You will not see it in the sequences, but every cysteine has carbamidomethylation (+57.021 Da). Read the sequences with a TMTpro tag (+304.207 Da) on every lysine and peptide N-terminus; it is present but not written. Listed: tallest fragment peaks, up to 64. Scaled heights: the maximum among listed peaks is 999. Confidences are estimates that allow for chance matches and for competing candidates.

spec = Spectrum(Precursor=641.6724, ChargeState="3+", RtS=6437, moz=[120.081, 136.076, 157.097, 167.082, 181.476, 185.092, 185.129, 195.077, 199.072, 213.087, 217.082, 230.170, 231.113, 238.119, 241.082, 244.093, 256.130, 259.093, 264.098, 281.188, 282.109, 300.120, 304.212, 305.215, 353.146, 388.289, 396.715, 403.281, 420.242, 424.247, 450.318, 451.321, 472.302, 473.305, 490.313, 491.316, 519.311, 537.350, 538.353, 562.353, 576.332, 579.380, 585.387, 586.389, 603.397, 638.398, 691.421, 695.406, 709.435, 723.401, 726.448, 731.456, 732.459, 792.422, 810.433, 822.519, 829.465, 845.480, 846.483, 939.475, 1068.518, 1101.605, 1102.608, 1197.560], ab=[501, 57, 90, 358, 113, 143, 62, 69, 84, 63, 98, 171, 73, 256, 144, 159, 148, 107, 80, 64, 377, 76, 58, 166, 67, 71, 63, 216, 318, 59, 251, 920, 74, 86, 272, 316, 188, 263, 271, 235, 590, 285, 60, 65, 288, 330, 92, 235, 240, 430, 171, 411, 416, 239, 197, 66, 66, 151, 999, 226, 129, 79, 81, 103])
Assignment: DVGFSEEEFQK (99%)
Modifications: only the fixed ones | Intensity explained: 40% | Bond coverage: 10 of 10 | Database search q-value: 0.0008 | Protein match: RILP-like protein 1 (Rilpl1, Q9JJC6) | Neutral mass: 1921.995 Da | Residues whose order the peaks leave open: none
What each peak is:
451.321,y1
576.332,b3
120.081,imm. F
723.401,b4
420.242,b1
491.316,a2
579.380,y2
792.422,b5-18
695.406,a4
562.353,y2-17
939.475,b6
810.433,b5
519.311,b2
726.448,y3
305.215,intact tag
1068.518,b7
1197.560,b8

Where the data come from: Organisms in this study: Homo sapiens and Mus musculus. Recorded for this sample: run type: fraction series; material: hippocampus; tmt channels: wild type and Crbn knockout mice (4 each); fraction: 14. Proteins were cut into peptides with trypsin. Which instrument and fragmentation? Orbitrap Eclipse and HCD.